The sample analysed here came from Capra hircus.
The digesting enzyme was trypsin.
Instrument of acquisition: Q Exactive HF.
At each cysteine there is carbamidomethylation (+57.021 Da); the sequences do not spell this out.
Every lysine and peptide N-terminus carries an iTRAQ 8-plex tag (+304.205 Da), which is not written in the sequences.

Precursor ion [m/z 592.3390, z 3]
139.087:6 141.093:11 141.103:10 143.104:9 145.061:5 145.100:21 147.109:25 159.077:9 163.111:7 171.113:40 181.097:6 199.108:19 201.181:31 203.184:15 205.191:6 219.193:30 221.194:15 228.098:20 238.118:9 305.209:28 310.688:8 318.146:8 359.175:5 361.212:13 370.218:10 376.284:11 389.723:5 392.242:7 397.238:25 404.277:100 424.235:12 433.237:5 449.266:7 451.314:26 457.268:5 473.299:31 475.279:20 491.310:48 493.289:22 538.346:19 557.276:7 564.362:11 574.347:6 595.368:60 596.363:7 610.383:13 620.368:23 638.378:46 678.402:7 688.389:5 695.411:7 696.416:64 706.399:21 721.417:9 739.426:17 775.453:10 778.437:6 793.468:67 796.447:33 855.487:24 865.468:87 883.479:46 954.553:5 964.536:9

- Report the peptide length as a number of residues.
  It contains 12 residues.

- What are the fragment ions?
  145.06 -> internal GS | 159.08 -> internal TG | 171.11 -> internal PT-CO | 181.10 -> internal PT-H2O | 199.11 -> internal PT | 305.21 -> tag ion | 376.28 -> a1 | 397.24 -> y5++ | 404.28 -> b1 | 451.31 -> y1 | 473.30 -> b2-H2O | 491.31 -> b2 | 538.35 -> y2 | 595.37 -> y3 | 610.38 -> a3 | 620.37 -> b3-H2O | 638.38 -> b3 | 678.40 -> y4-H2O | 696.42 -> y4 | 721.42 -> b4-H2O | 739.43 -> b4 | 775.45 -> y5-H2O | 778.44 -> b5-H2O | 793.47 -> y5 | 796.45 -> b5 | 855.49 -> a6 | 865.47 -> b6-H2O | 883.48 -> b6 | 964.54 -> b7-H2O

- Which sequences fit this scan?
  VSFTGSVPTGSK
Match confidence: 99%